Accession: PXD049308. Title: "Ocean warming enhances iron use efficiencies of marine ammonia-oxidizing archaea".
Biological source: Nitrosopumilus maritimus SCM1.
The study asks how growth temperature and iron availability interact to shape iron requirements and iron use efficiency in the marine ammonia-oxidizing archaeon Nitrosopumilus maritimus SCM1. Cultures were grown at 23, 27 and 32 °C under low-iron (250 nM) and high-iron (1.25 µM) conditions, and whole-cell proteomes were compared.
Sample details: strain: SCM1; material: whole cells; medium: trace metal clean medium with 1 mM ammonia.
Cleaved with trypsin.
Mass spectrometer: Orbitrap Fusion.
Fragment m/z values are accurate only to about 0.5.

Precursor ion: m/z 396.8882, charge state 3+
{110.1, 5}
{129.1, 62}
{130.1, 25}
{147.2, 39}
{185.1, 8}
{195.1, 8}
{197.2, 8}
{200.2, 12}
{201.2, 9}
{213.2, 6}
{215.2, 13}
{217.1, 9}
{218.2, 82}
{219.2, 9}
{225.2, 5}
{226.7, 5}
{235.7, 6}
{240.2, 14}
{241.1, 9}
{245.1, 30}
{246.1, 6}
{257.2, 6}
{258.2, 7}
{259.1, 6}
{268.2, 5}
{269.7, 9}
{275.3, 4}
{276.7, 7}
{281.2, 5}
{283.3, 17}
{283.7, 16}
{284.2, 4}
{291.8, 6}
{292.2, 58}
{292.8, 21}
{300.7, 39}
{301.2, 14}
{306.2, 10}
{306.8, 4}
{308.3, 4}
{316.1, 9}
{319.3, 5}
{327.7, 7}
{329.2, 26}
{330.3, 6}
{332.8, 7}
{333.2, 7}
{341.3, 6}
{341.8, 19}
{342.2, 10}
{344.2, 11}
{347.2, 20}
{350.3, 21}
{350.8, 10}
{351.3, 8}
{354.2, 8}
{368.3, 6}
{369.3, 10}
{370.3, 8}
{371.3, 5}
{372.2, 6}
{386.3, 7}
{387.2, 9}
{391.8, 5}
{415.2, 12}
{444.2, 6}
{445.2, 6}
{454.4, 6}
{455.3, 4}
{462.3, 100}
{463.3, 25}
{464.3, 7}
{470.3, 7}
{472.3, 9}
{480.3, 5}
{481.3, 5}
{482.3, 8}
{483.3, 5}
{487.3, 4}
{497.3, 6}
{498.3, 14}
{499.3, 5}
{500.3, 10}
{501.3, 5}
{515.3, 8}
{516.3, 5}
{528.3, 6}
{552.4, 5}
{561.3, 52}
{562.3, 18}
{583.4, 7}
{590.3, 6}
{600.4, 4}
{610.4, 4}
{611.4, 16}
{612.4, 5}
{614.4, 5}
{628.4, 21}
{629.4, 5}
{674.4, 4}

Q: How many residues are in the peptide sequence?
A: The peptide has 10 residues.

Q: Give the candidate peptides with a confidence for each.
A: KKEELVDEAK [0.99]

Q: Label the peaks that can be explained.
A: 147.2 [y1], 218.2 [y2], 347.2 [y3], 462.3 [y4], 561.3 [y5], 674.4 [y6], 257.2 [b2], 386.3 [b3], 515.3 [b4], 628.4 [b5], 200.2 [y2-H2O], 444.2 [y4-H2O], 240.2 [b2-NH3], 368.3 [b3-H2O], 369.3 [b3-NH3], 497.3 [b4-H2O], 498.3 [b4-NH3], 129.1 [b2++ or y1-H2O], 463.3 [y4 isotope], 499.3 [b4-NH3 isotope], 562.3 [y5 isotope], 629.4 [b5 isotope]